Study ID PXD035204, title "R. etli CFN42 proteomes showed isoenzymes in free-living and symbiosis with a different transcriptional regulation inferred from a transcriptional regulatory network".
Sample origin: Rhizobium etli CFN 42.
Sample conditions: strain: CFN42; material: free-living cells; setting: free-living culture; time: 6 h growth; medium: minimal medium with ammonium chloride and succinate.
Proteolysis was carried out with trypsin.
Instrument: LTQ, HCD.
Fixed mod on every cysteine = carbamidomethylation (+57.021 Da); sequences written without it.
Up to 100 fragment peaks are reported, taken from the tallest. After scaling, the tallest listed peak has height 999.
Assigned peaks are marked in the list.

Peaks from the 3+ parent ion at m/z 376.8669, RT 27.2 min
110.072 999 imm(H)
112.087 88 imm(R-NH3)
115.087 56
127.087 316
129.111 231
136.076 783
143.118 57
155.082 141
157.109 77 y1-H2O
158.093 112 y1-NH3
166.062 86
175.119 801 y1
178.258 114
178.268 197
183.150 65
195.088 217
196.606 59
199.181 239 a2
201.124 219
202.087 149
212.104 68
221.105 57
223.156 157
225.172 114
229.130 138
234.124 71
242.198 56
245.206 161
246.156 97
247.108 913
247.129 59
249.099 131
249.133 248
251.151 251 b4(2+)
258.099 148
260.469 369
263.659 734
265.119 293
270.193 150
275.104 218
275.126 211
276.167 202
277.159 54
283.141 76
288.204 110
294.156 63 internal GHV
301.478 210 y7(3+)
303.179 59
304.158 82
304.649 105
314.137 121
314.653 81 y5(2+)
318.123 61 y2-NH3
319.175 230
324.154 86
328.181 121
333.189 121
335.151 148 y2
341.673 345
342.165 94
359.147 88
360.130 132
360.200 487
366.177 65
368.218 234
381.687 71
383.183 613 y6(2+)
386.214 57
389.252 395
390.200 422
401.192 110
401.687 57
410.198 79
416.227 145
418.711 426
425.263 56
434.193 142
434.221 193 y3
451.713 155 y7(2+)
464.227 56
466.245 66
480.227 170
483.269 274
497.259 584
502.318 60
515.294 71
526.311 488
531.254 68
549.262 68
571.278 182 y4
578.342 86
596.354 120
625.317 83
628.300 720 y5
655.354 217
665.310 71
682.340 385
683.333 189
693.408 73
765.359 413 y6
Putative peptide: LLHHGHVCR (near certain, 99%)
Modified residues: only the fixed ones
Chemical formula: C48H77N19O11S
Precursor mass error: +1.6 ppm
Share of listed intensity explained: 27%
Cleavages seen: 7 of 8
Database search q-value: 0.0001
From protein: Probable glycosyltransferase protein (RHE_CH03196, Q2K5C5)
Precursor neutral mass: 1127.579 Da
Stretches of unproven order: none
Probable second peptide in the scan: EYGPGQHGQR, 3+, precursor 376.84. Ions: y2 303.179, y3 360.200, y4 497.259, y5 625.317, y6 682.340